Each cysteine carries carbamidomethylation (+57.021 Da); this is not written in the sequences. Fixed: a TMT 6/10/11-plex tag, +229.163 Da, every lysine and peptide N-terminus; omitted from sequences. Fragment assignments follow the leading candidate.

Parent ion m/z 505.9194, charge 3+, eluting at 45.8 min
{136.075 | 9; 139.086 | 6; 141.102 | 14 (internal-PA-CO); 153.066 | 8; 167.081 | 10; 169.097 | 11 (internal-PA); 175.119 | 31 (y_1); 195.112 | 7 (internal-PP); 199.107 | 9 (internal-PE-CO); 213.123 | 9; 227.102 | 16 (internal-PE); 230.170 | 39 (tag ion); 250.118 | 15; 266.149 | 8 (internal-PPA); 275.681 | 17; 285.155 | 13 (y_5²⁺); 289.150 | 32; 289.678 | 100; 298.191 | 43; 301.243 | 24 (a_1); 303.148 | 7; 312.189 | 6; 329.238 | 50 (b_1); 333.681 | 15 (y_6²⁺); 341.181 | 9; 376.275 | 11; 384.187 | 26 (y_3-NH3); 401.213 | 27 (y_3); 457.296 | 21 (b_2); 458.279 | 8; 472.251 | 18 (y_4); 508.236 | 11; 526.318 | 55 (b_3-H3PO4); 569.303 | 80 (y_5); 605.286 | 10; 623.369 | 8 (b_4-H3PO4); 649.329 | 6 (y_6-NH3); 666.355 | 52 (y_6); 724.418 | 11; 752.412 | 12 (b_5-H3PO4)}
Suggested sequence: VQS(+79.97)PEPPAPER - secure
Modified residues: phosphorylation on S3; Theoretical neutral mass: 1514.7333 Da; Error: +2.0 ppm; Bond coverage: 7 of 10; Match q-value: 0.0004; Protein match: Protein scribble homolog (SCRIB, Q14160); Protein positions: 1473-1483; Protein's organism: Homo sapiens; Order not shown by the fragments: S3-E5, P9-E10

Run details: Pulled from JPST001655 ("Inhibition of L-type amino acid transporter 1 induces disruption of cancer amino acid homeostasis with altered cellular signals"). The sample material stems from Homo sapiens. For digestion, trypsin was used. Recorded on Q Exactive.